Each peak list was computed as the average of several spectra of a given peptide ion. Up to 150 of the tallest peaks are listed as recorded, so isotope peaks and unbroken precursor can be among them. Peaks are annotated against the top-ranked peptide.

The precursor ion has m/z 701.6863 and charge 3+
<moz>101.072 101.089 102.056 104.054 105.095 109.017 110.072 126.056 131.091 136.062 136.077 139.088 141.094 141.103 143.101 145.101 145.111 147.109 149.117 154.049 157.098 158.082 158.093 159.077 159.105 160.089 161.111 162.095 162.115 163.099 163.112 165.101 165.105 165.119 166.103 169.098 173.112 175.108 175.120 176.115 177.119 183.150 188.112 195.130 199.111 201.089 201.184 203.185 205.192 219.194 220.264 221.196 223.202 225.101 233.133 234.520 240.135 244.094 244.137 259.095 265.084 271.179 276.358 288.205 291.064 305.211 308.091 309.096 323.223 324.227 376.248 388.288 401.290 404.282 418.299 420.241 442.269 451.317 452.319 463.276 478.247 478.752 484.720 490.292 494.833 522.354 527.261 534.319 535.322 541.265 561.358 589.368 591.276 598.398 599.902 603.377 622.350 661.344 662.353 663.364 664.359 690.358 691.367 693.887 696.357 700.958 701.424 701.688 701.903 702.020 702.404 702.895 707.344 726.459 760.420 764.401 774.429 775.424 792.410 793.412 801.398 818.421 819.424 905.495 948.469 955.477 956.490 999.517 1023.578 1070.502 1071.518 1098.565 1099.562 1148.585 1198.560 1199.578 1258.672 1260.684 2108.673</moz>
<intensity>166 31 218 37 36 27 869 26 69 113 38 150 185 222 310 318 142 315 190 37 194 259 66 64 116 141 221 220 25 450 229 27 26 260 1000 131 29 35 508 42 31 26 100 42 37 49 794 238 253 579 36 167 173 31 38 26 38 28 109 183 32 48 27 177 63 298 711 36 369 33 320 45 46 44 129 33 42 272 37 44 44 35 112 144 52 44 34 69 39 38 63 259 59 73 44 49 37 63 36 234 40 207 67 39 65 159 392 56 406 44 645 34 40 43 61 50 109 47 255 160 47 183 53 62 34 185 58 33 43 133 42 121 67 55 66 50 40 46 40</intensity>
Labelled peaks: imm. H = 110.072, y1+ = 175.120, b1+ = 376.248, tag ion = 305.211, b5+ = 792.410, b4+ = 663.364, imm. E = 102.056, y5+ = 690.358, y7+ = 955.477, y6+ = 818.421, y2+ = 288.205, imm. Q = 101.072, b5+ isotope = 793.412, y8+ = 1070.502, b3+ = 534.319, y5+ isotope = 691.367, y9+ = 1198.560, y1-NH3+ = 158.093, b6+ = 905.495, y9-NH3++ = 591.276, y7+ isotope = 956.490, precursor+++ = 701.688, b8+ = 1148.585, y6+ isotope = 819.424, a5+ = 764.401, y9+ isotope = 1199.578, y2-NH3+ = 271.179, y6-NH3+ = 801.398, y3+ = 401.290, y7++ = 478.247, b2+ = 463.276, precursor+++ isotope = 702.020, y8+ isotope = 1071.518, b4+ isotope = 664.359, b10++ = 707.344, b3+ isotope = 535.322, y7++ isotope = 478.752, y8-NH3++ = 527.261
Sequence: (+304.21)-ASAEEIQDHQC(+57.02)EILR - 99%
Calculated monoisotopic mass: 2102.0369 Da
Explained intensity: 27%
Backbone bonds with an ion: 13 of 14
Order not shown by the fragments: C11-E12

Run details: organism=Escherichia coli. Fragmentation by HCD.